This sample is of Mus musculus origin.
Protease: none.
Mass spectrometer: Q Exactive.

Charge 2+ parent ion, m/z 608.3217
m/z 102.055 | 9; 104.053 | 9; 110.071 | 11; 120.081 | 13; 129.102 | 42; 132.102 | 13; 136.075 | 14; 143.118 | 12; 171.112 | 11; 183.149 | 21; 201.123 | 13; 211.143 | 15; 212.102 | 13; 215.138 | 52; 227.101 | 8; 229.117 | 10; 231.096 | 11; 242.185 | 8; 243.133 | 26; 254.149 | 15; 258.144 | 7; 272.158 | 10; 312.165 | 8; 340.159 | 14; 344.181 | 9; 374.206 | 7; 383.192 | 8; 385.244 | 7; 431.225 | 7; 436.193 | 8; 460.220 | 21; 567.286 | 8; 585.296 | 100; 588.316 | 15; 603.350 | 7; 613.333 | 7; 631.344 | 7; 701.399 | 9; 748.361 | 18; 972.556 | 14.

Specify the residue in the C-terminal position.
L/I = leucine or isoleucine.

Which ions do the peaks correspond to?
585.296 -> y8 | 748.361 -> y9 | 340.159 -> int(PGGGA) | 136.075 -> imm. Y | 132.102 -> y1 | 212.102 -> int(PGG) | 143.118 -> a2 | 171.112 -> b2 | 258.144 -> b3 | 613.333 -> b6-H2O | 374.206 -> y5 | 431.225 -> y6 | 603.350 -> a6 | 631.344 -> b6

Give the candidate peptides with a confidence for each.
1) GLSPIYPGGGAGGL | 99%

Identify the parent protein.
Elastin (Eln, P54320), residues 813 to 826; it is shared, with other genes numbering 1.

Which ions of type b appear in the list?
b2, b3 and b6.

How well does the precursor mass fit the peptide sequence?
m/z calculated: 608.3220. Resulting error: -0.6 ppm.